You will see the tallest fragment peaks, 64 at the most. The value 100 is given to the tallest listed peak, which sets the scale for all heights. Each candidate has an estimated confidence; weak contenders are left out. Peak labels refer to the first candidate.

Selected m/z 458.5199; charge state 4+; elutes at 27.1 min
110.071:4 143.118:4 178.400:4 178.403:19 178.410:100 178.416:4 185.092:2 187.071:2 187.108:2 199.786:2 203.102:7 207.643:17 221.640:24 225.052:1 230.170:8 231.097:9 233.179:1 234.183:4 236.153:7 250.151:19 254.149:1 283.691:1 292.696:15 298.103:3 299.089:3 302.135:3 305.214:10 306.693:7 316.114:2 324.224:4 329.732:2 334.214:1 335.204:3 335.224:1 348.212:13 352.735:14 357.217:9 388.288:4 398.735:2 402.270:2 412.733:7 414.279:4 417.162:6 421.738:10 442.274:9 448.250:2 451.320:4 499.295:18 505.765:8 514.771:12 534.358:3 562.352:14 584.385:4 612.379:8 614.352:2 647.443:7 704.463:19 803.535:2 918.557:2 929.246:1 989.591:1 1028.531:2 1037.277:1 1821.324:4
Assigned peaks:
451.320  y1 +K[+304.2071]
534.358  y2 +T[-18.0106]
647.443  y3 +I
324.224  y3 2+
704.463  y4 +G
352.735  y4 2+
803.535  y5 +V
402.270  y5 2+
918.557  y6 +D
989.591  y7 +A
442.274  b1 +[+304.2071]-H
221.640  b1 2+
499.295  b2 +G
250.151  b2 2+
612.379  b3 +L
306.693  b3 2+
357.217  b4 2+ +T
421.738  b5 2+ +E
1028.531  b7 +AD
514.771  b7 2+
348.212  b4-H2O 2+
412.733  b5-H2O 2+
448.250  b6-H2O 2+
505.765  b7-H2O 2+
414.279  a1
584.385  a3
187.071  internal-AD
203.102  internal-TE-CO
231.097  internal-TE
254.149  internal-GIT[-18.0106]
298.103  internal-EAD-H2O
302.135  internal-TEA
316.114  internal-EAD
417.162  internal-TEAD
110.071  imm. H
305.214  tag ion
Proposed peptides: {"[+304.2071]-HGLTEADVGIT[-18.0106]K[+304.2071]": 0.90}
Share of listed intensity explained: 53%
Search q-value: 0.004
Protein match: Pseudouridylate synthase 7 homolog (PUS7, Q96PZ0)
Position in protein: 107-118
Observed mass: 1830.050 Da

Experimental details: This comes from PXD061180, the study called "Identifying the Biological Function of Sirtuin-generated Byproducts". Sample source (organism): Homo sapiens. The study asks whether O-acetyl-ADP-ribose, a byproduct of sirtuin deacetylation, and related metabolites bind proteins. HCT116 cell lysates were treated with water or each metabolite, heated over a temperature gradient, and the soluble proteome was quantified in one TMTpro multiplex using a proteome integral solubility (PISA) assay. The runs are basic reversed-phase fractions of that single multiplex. Sample conditions: strain: HCT116; material: cell lysate; extract: soluble fraction after 48-58 °C heat gradient; multiplexed treatments: water control, O-acetyl-ADP-ribose, ADP-ribose, nicotinamide, NAD, AMP (1 mM each). Enzyme used for proteolysis: trypsin. Recorded with HCD fragmentation (instrument: Orbitrap Fusion Lumos).